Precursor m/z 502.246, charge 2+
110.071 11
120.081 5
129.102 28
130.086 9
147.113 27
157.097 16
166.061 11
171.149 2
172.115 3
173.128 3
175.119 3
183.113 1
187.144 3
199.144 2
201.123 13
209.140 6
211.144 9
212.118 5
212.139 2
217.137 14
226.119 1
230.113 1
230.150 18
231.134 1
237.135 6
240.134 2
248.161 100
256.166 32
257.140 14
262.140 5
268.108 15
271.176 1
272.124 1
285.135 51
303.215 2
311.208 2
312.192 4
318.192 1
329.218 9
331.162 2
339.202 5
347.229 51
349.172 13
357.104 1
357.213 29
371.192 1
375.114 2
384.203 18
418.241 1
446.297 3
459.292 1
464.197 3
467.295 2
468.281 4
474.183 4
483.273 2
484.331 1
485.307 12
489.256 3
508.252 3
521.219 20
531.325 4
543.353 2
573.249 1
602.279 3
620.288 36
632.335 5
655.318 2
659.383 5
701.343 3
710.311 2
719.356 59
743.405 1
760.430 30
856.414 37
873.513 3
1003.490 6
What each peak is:
719.356	y7
285.135	b2
856.414	y8
620.288	y6
256.166	internal VVG
129.102	y1-H2O
147.113	y1
521.219	y5
384.203	b3
257.140	a2
349.172	y3
110.071	H immonium
130.086	y1-NH3
1003.490	precursor
262.140	y2
120.081	F immonium
464.197	y4
701.343	y7-H2O
602.279	y6-H2O
375.114	internal GDSD
483.273	b4
655.318	b6
331.162	y3-H2O
371.192	internal VVGD
272.124	internal VGD
Possible identities:
1) FHVVGDSDK: 99%
Intensity explained: 48% | Bond coverage: 8 of 8 | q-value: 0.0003 | Residues the ladder does not order: none

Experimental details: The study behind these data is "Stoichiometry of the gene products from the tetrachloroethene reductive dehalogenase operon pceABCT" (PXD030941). Proteins were digested with trypsin. Data acquired on Orbitrap Exploris 480.